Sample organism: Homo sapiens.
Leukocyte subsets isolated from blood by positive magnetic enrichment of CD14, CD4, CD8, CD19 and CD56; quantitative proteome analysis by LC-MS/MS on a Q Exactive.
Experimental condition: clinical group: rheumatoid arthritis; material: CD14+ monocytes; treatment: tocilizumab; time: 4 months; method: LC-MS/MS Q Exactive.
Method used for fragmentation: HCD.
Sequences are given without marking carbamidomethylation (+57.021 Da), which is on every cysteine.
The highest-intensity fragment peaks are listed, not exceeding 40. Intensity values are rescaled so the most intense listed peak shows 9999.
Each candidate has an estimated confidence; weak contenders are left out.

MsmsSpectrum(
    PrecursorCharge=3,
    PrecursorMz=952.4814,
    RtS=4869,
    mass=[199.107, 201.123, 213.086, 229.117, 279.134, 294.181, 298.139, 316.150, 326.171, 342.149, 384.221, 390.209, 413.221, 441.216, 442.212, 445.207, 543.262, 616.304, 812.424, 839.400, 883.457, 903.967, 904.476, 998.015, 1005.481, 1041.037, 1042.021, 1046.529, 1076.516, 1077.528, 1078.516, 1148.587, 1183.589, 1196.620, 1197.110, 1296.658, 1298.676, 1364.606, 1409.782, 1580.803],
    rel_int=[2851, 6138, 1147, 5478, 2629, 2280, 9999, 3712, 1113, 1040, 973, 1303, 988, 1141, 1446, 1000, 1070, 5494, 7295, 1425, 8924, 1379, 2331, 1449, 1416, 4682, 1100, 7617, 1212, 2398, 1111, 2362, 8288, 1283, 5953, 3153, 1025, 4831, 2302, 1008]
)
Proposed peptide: DLSFPTISSTGPN[Deamidated]GAIIHYAPVPETNR
ID confidence: 80%
Alternative assignments: DLSFPTISSTGPNGAIIHYAPVPETNR selected as M+1 (10%)
A deamidated peptide is hard to tell from a heavier isotope of the unmodified one.
Protein match: Xaa-Pro aminopeptidase 1 (XPNPEP1, Q9NQW7); Position in protein: 378-404; Precursor neutral mass: 2854.422 Da
Annotation (top candidate):
199.107: PT internal
201.123: a2
213.086: PN[Deamidated] internal
229.117: b2
294.181: PVP internal
298.139: b3-H2O
316.150: b3
326.171: VPE internal
390.209: y3
445.207: b4-H2O
616.304: y5
812.424: y7
883.457: y8
903.967: y17++
904.476: y17++ iso1
998.015: y19++
1046.529: y9
1148.587: y22++
1183.589: y10
1197.110: y23++
1296.658: y11
1409.782: y12